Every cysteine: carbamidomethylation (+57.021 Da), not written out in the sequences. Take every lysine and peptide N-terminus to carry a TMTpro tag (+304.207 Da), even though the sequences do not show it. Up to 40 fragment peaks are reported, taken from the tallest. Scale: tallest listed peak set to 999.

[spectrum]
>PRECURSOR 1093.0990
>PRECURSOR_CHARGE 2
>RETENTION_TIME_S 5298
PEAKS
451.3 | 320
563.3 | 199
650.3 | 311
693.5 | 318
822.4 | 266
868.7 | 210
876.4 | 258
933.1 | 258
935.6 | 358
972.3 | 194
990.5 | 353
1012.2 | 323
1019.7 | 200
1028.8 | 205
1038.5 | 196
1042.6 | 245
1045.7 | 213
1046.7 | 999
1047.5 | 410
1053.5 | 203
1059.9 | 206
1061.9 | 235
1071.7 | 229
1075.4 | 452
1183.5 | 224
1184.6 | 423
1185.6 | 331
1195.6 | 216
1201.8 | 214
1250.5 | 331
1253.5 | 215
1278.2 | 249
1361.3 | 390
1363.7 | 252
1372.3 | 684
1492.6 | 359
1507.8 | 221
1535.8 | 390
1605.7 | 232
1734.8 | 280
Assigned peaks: y1 451.3, b2 563.3, b3 650.3, y3 693.5, y4 822.4, b5 876.4, y5 935.6, b6-H2O 972.3, b6 990.5, y7 1195.6, b8 1250.5, b9 1363.7, b10 1492.6, y10 1535.8, b11 1605.7, b12 1734.8
What it could be:
#1 EESPENLFLELEK (confident)
Elemental formula: C86[13C]14H159N17[15N]4O32; Theoretical neutral mass: 2184.1811 Da; Error: +1.1 ppm; Matched intensity: 38%; Bonds covered: 9 of 12; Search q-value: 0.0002; Protein match: Protein virilizer homolog (VIRMA, Q69YN4); Protein positions: 1446-1458

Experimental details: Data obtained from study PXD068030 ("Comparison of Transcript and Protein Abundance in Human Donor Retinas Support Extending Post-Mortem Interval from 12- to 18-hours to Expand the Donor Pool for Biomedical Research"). In terms of species, the sample is from Homo sapiens. Sample conditions: material: retina (macular punch inferior to fovea); mixed in multiplex: post-mortem interval 12 h and 18 h, 7 donors; fraction: high pH fraction 21% acetonitrile. Proteins were proteolysed with trypsin. Fragment spectra were generated by CID and measured on Orbitrap Eclipse. Fragments were measured at unit resolution, so match them within 0.5 m/z.